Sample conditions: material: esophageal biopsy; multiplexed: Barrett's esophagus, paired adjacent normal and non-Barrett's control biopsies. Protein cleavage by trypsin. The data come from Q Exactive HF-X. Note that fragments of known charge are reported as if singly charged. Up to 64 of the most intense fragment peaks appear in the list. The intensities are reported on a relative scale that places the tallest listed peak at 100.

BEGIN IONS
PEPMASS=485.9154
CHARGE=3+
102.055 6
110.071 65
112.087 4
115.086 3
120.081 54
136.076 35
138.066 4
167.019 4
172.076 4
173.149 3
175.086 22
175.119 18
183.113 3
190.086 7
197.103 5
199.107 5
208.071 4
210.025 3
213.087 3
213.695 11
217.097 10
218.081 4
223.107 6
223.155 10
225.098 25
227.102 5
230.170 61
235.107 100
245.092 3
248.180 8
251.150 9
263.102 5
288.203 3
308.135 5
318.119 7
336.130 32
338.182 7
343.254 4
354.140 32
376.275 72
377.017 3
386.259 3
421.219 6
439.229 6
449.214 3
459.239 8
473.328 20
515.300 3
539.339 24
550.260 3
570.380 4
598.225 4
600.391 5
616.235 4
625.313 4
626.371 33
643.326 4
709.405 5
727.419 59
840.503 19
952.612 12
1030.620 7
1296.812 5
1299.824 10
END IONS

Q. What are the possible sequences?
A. DFESHITSYK(+229.16) - near certain

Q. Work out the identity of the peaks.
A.
102.055 → immonium E
110.071 → immonium H
120.081 → immonium F
136.076 → immonium Y
197.103 → internal-SH-CO
223.155 → internal-HI-CO
225.098 → internal-SH
230.170 → cleaved tag
235.107 → a2
245.092 → b2-H2O
251.150 → internal-HI
263.102 → b2
336.130 → internal-ESH-H2O
338.182 → internal-SHI
354.140 → internal-ESH
376.275 → y1
439.229 → internal-SHIT
539.339 → y2
598.225 → b5-H2O
616.235 → b5
626.371 → y3
709.405 → y4-H2O
727.419 → y4
840.503 → y5